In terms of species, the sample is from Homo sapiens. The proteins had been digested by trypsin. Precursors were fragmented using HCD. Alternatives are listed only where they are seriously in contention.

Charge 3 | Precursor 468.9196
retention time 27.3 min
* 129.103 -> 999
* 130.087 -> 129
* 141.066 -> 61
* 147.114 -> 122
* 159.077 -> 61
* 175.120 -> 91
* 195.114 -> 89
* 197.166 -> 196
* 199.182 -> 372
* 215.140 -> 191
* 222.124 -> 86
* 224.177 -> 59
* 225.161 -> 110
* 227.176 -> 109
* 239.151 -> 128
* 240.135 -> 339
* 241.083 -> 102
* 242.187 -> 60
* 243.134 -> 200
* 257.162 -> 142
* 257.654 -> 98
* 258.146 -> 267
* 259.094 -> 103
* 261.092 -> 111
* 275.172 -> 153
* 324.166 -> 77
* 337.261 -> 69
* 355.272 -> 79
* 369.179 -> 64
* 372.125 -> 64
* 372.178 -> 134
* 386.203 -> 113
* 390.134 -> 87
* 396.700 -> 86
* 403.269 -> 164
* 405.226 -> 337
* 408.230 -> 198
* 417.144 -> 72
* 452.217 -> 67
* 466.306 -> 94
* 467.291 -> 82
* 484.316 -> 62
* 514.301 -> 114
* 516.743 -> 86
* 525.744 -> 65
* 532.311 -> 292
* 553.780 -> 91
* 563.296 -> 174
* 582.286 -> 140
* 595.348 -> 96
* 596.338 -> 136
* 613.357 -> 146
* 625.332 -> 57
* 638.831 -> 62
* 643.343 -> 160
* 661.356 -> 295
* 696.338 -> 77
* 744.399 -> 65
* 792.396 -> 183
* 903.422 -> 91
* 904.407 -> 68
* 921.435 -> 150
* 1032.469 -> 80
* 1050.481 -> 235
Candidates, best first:
- KLIEEMEEKQK, very strong
PTMs: none | Elemental formula: C60H105N15O21S | Mass error: +2.8 ppm | Explained intensity: 74% | Taxon: Homo sapiens | Measured neutral mass: 1403.737 Da
Ions assigned:
y1-H2O 129.103
int(LI-CO) 199.182
y5 661.356
y4 532.311
y2-NH3 258.146
y8 1050.481
int(IE) 243.134
int(IE-CO) 215.140
y6 792.396
y3 403.269
y5-H2O 643.343
y2 275.172
y7 921.435
b5 613.357
y2-H2O 257.162
y9++ 582.286
int(IEE) 372.178
y1-NH3 130.087
y1 147.114
y4-H2O 514.301
int(EKQ) 386.203
int(EM) 261.092
b2-NH3 225.161
int(LI) 227.176
int(EE) 259.094
int(EE-H2O) 241.083
y4-H2O++ 257.654
b5-H2O 595.348
b4-H2O 466.306
y7-H2O 903.422
int(EEM) 390.134
y6++ 396.700
y8-H2O++ 516.743
b4-NH3 467.291
y8-H2O 1032.469
b3 355.272
b3-H2O 337.261
y7-NH3 904.407
y7-H2O++ 452.217
y8++ 525.744
b6 744.399
int(EEM-H2O) 372.125
y10++ 638.831
b4 484.316
b2 242.187
b2-H2O 224.177